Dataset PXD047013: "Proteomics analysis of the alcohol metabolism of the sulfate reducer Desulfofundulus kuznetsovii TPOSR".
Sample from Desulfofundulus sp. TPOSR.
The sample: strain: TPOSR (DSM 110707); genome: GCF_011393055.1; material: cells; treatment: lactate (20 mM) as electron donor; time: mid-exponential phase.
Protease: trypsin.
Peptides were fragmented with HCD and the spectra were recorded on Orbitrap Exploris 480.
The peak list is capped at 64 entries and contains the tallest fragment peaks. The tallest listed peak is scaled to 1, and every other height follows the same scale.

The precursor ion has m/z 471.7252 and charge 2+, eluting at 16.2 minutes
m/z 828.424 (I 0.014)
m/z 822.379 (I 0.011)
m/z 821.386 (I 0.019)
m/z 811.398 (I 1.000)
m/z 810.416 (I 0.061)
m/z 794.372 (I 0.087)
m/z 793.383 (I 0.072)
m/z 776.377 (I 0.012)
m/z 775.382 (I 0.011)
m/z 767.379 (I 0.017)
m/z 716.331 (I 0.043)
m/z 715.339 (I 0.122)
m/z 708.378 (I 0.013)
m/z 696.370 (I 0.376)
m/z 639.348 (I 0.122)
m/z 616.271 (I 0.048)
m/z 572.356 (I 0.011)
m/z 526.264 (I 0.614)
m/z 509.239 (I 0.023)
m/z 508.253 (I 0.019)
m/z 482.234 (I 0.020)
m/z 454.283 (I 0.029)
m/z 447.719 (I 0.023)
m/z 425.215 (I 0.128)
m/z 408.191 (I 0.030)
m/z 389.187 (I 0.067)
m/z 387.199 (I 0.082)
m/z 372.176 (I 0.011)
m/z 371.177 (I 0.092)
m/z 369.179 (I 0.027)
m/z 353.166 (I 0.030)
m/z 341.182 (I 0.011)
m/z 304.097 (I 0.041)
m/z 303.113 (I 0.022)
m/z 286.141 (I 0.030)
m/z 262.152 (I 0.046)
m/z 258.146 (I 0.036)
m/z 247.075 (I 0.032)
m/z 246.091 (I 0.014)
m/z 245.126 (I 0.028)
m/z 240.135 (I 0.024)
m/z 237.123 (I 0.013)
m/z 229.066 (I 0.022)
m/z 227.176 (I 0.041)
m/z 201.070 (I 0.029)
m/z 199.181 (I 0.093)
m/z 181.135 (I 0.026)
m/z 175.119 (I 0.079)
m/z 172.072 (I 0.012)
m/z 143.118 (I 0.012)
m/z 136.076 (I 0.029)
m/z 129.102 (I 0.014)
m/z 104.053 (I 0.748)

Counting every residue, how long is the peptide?
It contains 8 residues.

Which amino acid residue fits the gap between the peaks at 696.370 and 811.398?
Observed 115.028, residue mass 115.027, matched to asparagine (N) with deamidation.

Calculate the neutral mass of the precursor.
941.436 Da, i.e. (m/z − 1.00728) × 2.

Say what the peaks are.
imm(M) (104.053) | imm(Y) (136.076) | y(1) (175.119) | b(2)-H2O (229.066) | y(2)-NH3 (245.126) | b(2) (247.075) | y(2) (262.152) | int N[Deamidated]GI (286.141) | b(3) (304.097) | y(3)-NH3 (408.191) | y(3) (425.215) | y(4)-H2O (508.253) | y(4)-NH3 (509.239) | y(4) (526.264) | y(5) (639.348) | y(6) (696.370) | y(7)-H2O (793.383) | y(7)-NH3 (794.372) | y(7) (811.398)

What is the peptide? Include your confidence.
#1 MN[Deamidated]GITYSR (prob. 99%)

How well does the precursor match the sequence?
Theoretical m/z 471.7211; mass error +8.7 ppm.